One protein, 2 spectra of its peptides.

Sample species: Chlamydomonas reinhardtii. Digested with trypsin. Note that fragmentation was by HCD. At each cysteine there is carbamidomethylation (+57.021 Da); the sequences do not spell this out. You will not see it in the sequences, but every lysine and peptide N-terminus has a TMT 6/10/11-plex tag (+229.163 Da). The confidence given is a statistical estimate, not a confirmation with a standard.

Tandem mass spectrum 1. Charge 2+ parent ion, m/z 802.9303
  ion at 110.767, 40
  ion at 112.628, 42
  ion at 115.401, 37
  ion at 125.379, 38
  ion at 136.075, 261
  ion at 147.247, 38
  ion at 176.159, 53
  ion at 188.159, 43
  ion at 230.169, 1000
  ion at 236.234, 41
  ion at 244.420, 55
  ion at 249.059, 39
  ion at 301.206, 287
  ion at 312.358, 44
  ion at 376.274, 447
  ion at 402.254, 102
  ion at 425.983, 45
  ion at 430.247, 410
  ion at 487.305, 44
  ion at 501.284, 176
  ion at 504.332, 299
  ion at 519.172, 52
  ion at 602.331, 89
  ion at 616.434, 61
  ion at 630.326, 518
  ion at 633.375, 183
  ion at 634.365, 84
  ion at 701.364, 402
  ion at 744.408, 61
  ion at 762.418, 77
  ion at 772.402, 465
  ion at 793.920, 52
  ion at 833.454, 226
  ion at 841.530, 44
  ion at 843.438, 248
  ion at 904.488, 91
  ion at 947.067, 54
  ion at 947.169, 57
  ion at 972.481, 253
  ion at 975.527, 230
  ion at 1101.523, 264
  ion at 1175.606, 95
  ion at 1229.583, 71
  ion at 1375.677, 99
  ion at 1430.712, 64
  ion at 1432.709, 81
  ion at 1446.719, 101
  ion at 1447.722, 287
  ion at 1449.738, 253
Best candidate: AEAEAAAEEQK (99%)
Explained peaks:
ion	m/z
y1 +K	376.274
y2 +Q	504.332
y3 +E	633.375
y4 +E	762.418
y5 +A	833.454
y6 +A	904.488
y7 +A	975.527
y9 +AE	1175.606
b1 +A	301.206
b2 +E	430.247
b3 +A	501.284
b4 +E	630.326
b5 +A	701.364
b6 +A	772.402
b7 +A	843.438
b8 +E	972.481
b9 +E	1101.523
b10 +Q	1229.583
y2-NH3	487.305
y4-H2O	744.408
a2	402.254
a4	602.331
p-H2O 2+	793.920
tag ion	230.169

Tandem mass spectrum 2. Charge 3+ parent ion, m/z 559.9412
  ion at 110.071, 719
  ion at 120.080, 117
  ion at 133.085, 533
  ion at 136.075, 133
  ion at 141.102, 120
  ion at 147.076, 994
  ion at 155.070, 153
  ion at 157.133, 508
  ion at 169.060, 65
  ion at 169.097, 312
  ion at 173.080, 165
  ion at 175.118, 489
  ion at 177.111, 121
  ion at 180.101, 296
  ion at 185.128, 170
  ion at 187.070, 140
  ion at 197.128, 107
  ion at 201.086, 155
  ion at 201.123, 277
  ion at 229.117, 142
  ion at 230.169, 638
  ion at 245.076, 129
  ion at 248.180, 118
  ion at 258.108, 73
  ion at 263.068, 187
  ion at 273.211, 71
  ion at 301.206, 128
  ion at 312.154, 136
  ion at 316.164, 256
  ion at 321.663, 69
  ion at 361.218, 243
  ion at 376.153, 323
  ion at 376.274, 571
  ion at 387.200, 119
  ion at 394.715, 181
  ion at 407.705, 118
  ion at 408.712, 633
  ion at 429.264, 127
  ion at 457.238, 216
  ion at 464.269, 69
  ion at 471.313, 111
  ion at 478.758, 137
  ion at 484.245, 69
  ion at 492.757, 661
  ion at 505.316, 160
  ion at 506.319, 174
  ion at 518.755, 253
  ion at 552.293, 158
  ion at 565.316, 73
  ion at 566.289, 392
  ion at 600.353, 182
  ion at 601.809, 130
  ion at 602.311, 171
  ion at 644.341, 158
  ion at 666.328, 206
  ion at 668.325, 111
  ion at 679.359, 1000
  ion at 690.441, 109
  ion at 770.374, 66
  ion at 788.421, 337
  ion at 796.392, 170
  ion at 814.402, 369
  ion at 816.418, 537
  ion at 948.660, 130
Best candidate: AYTNHPAFAEAEGA (99%)
Explained peaks:
ion	m/z
y2 +GA	147.076
b1 +A	301.206
b2 +Y	464.269
b3 +T	565.316
b4 +N	679.359
b5 +H	816.418
b5 2+	408.712
b6 2+ +P	457.238
b7 2+ +A	492.757
b8 2+ +F	566.289
b9 2+ +A	601.809
b10 2+ +E	666.328
y3-H2O	258.108
b7-NH3 2+	484.245
a1	273.211
a5	788.421
int PAF	316.164
int PAFA	387.200
imm. H	110.071
imm. F	120.080
imm. Y	136.075
tag ion	230.169
b9 2+ M+1	602.311

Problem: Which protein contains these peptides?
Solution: Flagellar radial spoke protein 3 (RSP3, P12759).

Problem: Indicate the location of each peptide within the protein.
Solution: AEAEAAAEEQK (404-414), AYTNHPAFAEAEGA (503-516).

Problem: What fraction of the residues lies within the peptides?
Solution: Coverage = 25/516 residues = 5%.